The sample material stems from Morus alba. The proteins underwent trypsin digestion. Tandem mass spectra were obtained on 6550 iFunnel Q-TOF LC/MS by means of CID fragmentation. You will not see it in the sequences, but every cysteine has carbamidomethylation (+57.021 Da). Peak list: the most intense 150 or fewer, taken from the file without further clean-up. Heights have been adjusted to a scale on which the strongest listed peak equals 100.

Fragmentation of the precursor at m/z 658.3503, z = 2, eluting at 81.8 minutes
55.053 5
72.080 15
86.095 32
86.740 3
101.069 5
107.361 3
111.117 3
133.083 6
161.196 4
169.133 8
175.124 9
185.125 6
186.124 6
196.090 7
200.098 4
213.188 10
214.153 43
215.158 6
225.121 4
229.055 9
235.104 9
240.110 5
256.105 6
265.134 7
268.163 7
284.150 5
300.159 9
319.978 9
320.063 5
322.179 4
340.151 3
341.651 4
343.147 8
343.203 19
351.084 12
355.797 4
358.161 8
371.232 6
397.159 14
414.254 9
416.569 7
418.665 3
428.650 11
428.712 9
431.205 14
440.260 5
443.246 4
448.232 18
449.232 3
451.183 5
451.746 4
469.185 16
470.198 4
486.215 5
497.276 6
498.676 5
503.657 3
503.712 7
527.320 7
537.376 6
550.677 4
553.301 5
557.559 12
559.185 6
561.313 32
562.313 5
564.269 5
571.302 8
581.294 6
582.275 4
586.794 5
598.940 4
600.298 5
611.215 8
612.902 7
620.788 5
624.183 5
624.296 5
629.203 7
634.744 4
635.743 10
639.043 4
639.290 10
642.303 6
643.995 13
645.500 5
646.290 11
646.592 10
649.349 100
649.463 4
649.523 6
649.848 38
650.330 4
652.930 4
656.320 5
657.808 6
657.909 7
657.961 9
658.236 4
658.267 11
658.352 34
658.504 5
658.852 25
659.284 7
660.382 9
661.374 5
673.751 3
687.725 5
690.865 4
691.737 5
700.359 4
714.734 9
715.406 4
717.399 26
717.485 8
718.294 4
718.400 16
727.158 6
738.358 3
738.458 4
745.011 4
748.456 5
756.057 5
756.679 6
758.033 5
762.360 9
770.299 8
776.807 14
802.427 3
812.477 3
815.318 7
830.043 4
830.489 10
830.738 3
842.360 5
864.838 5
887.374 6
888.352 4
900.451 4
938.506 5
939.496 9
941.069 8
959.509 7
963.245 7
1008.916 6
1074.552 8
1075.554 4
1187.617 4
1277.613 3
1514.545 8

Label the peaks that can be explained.
448.232  y3 +SWR
561.313  y4 +L
660.382  y5 +V
717.399  y6 +G
830.489  y7 +L
959.509  y8 +E
1074.552  y9 +D
1187.617  y10 +L
486.215  b4
656.320  b6 +LG
431.205  y3-NH3
322.179  y5-NH3 2+
812.477  y7-H2O
225.121  b2-NH3
340.151  b3-NH3
469.185  b4-NH3
581.294  b5-H2O
582.275  b5-NH3
639.290  b6-NH3
738.358  b7-NH3
101.069  a1
214.153  a2
649.349  precursor-H2O 2+
658.352  precursor 2+
358.161  internal LDE
72.080  V immonium
86.095  L/I immonium
215.158  a2 iso1
449.232  y3 iso1
562.313  y4 iso1
649.848  precursor-H2O 2+ iso1
658.852  precursor 2+ iso1
718.400  y6 iso1
1075.554  y9 iso1

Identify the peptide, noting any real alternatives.
QLDELGVLSWR (0.99)

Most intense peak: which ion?
m/z 649.349 represents precursor-H2O 2+, namely the whole peptide after loss of water.

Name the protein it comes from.
Acireductone dioxygenase (L484_013321, W9SLZ2, Morus notabilis), residues 395 to 405.